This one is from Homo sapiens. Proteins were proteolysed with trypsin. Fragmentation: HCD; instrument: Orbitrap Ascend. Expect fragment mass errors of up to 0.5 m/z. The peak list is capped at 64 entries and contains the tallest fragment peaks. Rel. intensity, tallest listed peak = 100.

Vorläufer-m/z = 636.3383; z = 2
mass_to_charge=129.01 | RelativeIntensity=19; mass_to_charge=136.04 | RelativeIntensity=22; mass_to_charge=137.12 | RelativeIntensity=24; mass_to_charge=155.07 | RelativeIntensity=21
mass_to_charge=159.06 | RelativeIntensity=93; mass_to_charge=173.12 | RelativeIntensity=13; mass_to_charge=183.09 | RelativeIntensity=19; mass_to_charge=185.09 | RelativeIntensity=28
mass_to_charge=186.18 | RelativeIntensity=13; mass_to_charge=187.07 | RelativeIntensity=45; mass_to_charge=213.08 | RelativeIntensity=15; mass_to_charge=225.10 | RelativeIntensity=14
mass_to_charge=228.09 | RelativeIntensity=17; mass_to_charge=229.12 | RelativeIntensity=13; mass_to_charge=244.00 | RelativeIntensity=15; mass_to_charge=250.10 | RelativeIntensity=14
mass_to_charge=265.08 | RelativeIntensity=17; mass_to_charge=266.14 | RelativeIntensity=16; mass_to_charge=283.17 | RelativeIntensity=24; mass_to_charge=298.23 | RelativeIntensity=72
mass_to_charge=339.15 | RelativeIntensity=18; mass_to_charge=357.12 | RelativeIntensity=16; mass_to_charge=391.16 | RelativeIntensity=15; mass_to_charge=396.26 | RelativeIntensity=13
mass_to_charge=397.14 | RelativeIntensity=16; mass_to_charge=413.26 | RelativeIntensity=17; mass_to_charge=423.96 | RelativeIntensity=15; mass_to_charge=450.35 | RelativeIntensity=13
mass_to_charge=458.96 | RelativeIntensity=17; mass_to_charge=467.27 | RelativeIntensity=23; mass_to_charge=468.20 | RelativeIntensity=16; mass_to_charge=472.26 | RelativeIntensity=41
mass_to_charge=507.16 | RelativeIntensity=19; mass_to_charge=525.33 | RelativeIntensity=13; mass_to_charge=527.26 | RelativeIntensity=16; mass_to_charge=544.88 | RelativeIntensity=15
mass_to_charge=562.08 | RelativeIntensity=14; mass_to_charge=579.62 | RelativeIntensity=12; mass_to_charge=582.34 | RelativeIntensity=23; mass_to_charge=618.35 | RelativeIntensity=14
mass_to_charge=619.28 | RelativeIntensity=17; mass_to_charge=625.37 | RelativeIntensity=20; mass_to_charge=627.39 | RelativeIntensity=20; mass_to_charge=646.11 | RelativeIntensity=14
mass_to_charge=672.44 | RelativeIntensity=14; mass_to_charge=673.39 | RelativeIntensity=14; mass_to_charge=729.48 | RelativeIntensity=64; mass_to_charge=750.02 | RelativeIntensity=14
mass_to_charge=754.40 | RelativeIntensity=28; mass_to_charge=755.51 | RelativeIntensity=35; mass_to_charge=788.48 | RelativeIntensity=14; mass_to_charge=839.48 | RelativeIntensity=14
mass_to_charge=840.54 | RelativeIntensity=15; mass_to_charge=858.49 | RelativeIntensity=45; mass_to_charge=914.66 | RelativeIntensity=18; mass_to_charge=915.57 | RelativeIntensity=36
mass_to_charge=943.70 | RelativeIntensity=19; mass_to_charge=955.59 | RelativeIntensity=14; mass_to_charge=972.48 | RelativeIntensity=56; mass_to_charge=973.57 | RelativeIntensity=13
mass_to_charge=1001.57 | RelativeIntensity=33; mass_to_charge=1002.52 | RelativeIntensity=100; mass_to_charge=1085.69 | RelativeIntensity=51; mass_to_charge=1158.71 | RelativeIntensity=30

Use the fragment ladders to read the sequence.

The precursor sits at m/z 636.3383 with charge 2+, so the neutral mass is 1270.662 Da.

y fragments, read from the C-terminus, starting with one water and one proton (19.018):
y 155.07: +136.05 = a gap of unknown composition
y 283.17: +128.10 = K/Q
y 467.27: +184.10 = a gap that fits A + L/I, or P + S (order open)
y 582.34: +115.07 = D
y 729.48: +147.14 = F
y 858.49: +129.01 = E
y 972.48: +113.99 = N
y 1085.69: +113.21 = L/I
MH+ minus the last y ion: 185.98 = a gap that fits W, or A + D, or E + G, or S + V (order open)

Putting the steps together: [185.98 Da]LNEFD[184.10 Da](K/Q)[136.05 Da]. This is not a full sequence. L is written for L/I.

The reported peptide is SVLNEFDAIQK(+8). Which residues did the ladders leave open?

185.98 = SV (calculated 186.100)
184.10 = AI (calculated 184.121)
136.05 = K(+8) (calculated 136.109)
Peptide mass: 1270.665 Da (calculated).

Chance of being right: 0.99
Ion assignments:
- 137.12: y1-H2O
- 155.07: y1
- 159.06: a2
- 187.07: b2
- 265.08: y2-H2O
- 283.17: y2
- 396.26: y3 or b4-H2O
- 397.14: b4-NH3
- 467.27: y4
- 525.33: b5-H2O
- 582.34: y5
- 627.39: precursor-H2O^2+
- 673.39: b6-NH3
- 729.48: y6
- 858.49: y7
- 972.48: y8
- 973.57: y8 isotope
- 1085.69: y9